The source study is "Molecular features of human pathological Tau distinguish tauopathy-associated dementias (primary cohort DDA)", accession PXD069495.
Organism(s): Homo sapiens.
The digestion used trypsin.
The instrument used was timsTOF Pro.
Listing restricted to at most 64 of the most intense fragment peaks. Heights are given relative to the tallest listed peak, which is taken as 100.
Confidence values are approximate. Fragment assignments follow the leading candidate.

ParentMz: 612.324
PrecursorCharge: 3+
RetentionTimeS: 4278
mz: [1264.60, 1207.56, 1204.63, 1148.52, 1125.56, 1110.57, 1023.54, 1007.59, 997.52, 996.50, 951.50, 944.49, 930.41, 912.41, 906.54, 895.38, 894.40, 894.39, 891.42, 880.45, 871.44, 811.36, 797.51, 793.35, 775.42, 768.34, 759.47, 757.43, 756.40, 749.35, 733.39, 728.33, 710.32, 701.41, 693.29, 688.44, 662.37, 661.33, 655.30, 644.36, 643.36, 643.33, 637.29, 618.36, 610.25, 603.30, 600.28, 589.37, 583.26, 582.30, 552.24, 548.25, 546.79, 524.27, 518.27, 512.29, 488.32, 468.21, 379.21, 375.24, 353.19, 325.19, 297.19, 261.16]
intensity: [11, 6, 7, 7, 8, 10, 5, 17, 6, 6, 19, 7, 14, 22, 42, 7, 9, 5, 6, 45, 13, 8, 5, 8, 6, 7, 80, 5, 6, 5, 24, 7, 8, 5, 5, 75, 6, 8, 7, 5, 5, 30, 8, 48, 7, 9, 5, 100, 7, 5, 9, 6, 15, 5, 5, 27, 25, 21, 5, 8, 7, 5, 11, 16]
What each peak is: 488.32 -> y4 | 589.37 -> y5 +T | 688.44 -> y6 +V | 759.47 -> y7 +A | 512.29 -> y9 2+ +TY | 610.25 -> b6 | 693.29 -> b7-H2O | 895.38 -> b9-H2O
Candidate sequences:
- (-17.03)-QEPSQGTTTYAVTSILR - 90%
Elemental formula: C79H127N21O29 | Share of listed intensity explained: 35% | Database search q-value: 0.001 | Observed mass: 1833.950 Da | Order taken from the database: Q1-G6, T9-Y10, S14-R17